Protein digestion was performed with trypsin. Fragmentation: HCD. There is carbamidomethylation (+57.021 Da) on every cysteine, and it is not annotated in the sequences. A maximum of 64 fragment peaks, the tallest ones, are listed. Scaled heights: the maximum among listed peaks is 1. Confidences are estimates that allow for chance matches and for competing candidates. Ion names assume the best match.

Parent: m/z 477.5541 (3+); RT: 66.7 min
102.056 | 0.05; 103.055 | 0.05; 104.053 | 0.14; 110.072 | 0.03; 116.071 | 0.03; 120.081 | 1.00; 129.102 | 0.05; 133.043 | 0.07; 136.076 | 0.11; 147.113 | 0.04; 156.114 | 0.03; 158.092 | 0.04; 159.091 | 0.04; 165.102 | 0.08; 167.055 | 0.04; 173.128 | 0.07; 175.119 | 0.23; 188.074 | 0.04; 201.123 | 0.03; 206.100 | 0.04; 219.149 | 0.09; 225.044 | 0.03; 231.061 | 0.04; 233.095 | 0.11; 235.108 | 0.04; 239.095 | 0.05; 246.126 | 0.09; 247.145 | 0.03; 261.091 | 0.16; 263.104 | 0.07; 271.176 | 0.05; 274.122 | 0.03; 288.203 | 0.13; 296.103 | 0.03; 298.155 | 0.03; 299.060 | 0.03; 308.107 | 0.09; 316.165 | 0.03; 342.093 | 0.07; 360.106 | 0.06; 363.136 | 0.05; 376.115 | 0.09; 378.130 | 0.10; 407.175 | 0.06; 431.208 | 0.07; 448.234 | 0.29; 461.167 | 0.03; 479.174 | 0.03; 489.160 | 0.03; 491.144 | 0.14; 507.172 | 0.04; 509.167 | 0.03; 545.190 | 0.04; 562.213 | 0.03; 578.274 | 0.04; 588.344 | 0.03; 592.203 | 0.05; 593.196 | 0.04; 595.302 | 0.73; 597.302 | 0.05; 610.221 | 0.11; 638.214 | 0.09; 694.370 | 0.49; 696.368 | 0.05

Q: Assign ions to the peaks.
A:
- 102.056: Imm-E
- 104.053: Imm-M
- 120.081: Imm-F
- 133.043: Imm-C(cam)
- 158.092: y1-NH3+
- 175.119: y1+
- 219.149: internal FV-CO
- 231.061: internal DD
- 233.095: a2+
- 235.108: internal DF-CO
- 246.126: internal CI-CO
- 247.145: internal FV
- 261.091: b2+
- 263.104: internal DF
- 271.176: y2-NH3+
- 274.122: internal CI
- 288.203: y2+
- 298.155: y4++
- 308.107: internal FC
- 342.093: internal EDD-H2O
- 360.106: internal EDD
- 376.115: b3+
- 378.130: internal DDF
- 407.175: internal VFC
- 431.208: y3-NH3+
- 448.234: y3+
- 491.144: b4+
- 507.172: internal EDDF
- 578.274: y4-NH3+
- 595.302: y4+
- 610.221: a5+
- 638.214: b5+
- 694.370: y5+

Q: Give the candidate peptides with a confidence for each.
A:
- MEDDFVVFCIR 99%

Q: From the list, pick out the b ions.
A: b2, b3, b4 and b5.

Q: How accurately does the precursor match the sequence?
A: The m/z calculates to 477.5529, so the error is +2.4 ppm.

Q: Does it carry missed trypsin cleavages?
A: Missed sites: 0.

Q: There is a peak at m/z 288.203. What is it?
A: Peak m/z 288.203 -> y2+: the last 2 residues (IR), charge 1+.